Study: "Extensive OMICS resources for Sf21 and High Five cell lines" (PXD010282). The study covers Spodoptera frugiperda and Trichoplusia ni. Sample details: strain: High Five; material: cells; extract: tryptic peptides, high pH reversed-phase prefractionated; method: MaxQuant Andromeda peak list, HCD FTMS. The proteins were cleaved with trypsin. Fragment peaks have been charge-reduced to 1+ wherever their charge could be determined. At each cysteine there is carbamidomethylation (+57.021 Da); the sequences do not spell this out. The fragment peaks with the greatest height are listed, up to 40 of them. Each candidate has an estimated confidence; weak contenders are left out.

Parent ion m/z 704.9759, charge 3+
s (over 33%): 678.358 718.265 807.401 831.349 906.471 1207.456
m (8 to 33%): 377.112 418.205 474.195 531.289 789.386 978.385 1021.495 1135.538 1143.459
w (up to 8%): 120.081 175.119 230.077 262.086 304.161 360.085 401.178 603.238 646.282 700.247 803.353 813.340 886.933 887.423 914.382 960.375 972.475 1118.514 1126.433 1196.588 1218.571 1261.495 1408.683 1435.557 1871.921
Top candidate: RSDDEDIM(ox)NDVEFLNER 99%
Modified residues: oxidation on M8 | Protein's organism: Trichoplusia ni | Neutral mass: 2111.906 Da | Stretches of unproven order: R1-D4
Peak annotations:
718.265 b6
807.401 y6
831.349 b7
678.358 y5
906.471 y7
1207.456 b10
1135.538 y9
978.385 b8
1143.459 b10-CH4SO
531.289 y4
1021.495 y8
418.205 y3
789.386 y6-H2O
474.195 b4
377.112 internal M(ox)ND
1118.514 y9-NH3
175.119 y1
603.238 b5
813.340 b7-H2O
262.086 internal M(ox)N
700.247 b6-H2O
230.077 internal ND
914.382 b8-CH4SO
401.178 y3-NH3
1218.571 y10-CH4SO
803.353 a7
120.081 Imm-F
960.375 b8-H2O
304.161 y2
1435.557 b12